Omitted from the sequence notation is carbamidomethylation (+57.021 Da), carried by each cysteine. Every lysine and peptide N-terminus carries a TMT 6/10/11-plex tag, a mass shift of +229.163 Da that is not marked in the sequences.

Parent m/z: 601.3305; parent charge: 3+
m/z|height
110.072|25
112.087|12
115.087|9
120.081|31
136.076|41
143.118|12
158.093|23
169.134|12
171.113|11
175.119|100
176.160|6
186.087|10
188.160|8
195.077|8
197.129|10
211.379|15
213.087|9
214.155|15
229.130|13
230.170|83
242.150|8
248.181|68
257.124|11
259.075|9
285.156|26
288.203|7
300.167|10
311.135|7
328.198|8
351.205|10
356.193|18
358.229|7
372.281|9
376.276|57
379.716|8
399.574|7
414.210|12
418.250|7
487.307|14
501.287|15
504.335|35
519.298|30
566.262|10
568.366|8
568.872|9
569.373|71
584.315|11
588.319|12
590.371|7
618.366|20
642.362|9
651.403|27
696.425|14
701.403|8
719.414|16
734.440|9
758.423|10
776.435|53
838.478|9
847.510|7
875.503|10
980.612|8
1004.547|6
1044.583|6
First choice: STTVTGVEM(ox)FQK
Chance of being right: 0.99
Not ruled out: -
Chemical formula: C73[13C]8H134N16[15N]2O25S | Error: -0.0 ppm | Cleavages seen: 10 of 11 | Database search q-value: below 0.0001 | Protein's organism: Synechococcus elongatus
What each peak is:
- imm F, 120.08
- whole tag, 230.17
- y1, 376.28
- b2, 418.25
- y2-NH3, 487.31
- b3-H2O, 501.29
- y2, 504.34
- b3, 519.30
- a4, 590.37
- b4, 618.37
- y3, 651.40
- b5-H2O, 701.40
- b5, 719.41
- y4-CH4SO, 734.44
- b6-H2O, 758.42
- b6, 776.44
- a7, 847.51
- b7, 875.50
- b8, 1004.55

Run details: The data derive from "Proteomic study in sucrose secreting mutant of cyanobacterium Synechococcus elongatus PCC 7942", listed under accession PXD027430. The sample originates from Synechococcus elongatus PCC 7942 = FACHB-805. The sample: strain: PCC 7942. Proteins were cut into peptides with trypsin. Instrument = Q Exactive HF.